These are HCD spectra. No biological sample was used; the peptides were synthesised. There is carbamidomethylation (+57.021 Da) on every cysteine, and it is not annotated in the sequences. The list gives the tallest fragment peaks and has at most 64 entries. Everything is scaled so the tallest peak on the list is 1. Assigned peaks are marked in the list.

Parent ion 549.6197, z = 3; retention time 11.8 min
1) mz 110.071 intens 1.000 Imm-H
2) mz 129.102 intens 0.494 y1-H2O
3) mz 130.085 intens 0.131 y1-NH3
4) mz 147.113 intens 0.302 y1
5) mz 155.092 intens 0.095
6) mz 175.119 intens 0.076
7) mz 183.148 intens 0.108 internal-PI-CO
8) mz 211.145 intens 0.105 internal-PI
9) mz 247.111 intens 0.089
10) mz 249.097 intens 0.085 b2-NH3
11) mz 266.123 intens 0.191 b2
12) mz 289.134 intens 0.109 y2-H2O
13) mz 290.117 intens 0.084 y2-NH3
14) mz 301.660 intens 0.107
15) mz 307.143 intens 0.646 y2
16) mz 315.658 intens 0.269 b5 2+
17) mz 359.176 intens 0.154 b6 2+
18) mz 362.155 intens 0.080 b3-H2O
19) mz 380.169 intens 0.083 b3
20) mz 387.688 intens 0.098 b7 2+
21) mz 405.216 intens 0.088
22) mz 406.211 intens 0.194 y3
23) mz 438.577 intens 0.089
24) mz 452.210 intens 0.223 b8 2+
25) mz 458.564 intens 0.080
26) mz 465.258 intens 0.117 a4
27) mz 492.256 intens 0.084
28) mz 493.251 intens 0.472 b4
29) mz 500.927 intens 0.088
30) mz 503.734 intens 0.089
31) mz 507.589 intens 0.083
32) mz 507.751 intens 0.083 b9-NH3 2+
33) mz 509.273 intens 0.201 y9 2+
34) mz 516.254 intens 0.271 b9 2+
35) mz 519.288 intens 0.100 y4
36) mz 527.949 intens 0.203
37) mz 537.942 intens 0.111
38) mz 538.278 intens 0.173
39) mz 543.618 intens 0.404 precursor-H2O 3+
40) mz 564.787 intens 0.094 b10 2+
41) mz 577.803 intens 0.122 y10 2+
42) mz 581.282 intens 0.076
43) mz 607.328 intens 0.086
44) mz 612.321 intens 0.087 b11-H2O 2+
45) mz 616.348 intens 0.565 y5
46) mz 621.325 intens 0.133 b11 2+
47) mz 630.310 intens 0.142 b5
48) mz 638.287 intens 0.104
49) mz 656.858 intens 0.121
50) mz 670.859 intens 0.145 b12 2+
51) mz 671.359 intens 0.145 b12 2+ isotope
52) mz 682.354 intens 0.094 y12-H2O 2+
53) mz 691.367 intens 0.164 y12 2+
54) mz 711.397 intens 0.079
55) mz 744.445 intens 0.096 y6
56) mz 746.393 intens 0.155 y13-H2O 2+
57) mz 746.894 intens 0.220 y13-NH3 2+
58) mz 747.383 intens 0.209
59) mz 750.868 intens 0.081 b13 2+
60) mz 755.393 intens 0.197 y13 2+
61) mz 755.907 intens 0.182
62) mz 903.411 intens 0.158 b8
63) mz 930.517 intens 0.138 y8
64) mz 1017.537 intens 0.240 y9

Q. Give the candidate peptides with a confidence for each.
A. {"HQNIHSGEKPIVCK": "99%"}